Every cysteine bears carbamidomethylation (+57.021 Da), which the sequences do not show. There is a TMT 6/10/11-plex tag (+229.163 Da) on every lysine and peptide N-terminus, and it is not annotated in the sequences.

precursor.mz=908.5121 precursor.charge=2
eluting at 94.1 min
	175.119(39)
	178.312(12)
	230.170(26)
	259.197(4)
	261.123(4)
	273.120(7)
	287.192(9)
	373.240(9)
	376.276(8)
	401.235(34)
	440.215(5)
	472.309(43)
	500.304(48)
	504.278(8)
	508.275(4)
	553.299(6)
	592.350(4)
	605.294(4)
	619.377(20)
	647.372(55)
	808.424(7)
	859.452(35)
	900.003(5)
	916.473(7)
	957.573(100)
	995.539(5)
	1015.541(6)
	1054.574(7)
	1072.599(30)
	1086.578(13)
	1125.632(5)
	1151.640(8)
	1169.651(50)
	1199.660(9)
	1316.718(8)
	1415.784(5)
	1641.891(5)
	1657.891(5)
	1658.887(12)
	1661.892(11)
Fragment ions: y1 175.119, tag ion 230.170, a1 259.197, y2-NH3 273.120, b1 287.192, a2 373.240, b2 401.235, int PN(deam)GVA 440.215, a3 472.309, b3 500.304, y4 504.278, int PN(deam)GVAL 553.299, a4 619.377, b4 647.372, b6 859.452, p-NH3^2 900.003, b7 916.473, y9 957.573, b8 1015.541, y10 1072.599, b9 1086.578, y11-H2O 1151.640, y11 1169.651, b10 1199.660, y12 1316.718, y13 1415.784, b14 1641.891
Candidate sequences:
  GNVFPN(deam)GVALITLDR (confidence 99%)
Modifications: deamidation on N6
Monoisotopic mass: 1815.0093 Da
Precursor error: +0.2 ppm
Matched intensity: 87%
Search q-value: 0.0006

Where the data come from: The sample was sourced from Arabidopsis thaliana. Sample conditions: strain: Col-4; material: seedlings; genotype: wild type; medium: half-strength Murashige and Skoog, 1% sucrose, agar; fraction: 5. Enzyme: trypsin. MS instrument: Orbitrap Fusion Lumos | fragmentation: HCD.